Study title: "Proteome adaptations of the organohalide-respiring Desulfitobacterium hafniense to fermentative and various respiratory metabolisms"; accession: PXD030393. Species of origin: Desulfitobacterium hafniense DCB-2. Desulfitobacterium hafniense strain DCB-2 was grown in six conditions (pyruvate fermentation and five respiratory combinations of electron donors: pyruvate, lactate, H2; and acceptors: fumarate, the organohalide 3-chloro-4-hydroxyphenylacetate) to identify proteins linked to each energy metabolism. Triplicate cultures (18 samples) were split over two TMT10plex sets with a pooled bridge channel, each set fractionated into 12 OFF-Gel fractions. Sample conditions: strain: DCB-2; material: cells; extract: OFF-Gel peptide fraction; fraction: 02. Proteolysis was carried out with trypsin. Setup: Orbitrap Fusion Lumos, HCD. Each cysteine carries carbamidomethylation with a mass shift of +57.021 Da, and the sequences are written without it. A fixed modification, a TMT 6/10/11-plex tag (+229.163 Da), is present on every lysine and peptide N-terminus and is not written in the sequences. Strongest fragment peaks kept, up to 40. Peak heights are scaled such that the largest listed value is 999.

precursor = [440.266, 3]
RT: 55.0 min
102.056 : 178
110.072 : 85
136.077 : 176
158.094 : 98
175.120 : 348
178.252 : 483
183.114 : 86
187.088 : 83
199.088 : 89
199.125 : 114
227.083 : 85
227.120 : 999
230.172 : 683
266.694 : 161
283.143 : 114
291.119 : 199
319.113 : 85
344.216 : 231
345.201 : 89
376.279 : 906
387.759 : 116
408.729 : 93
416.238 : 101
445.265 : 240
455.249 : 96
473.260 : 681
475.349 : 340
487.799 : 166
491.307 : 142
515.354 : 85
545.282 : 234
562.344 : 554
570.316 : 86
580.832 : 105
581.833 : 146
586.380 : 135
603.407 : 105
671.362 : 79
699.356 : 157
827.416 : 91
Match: DAELEKR (confident)
Elemental formula: C51[13C]8H101N13[15N]2O18
Bonds covered: 5 of 6
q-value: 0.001
Source protein: DUF3800 domain-containing protein (Dhaf_2004, B8FRC6)
Order not shown by the fragments: L4-E5
Annotation:
| m/z | ion |
|---|---|
| 230.172 | whole tag |
| 175.120 | y1 |
| 545.282 | b3 |
| 102.056 | Imm-E |
| 487.799 | y6++ |
| 266.694 | y2++ |
| 387.759 | y4++ |
| 416.238 | b2 |
| 158.094 | y1-NH3 |
| 345.201 | b1 |
| 515.354 | y2-NH3 |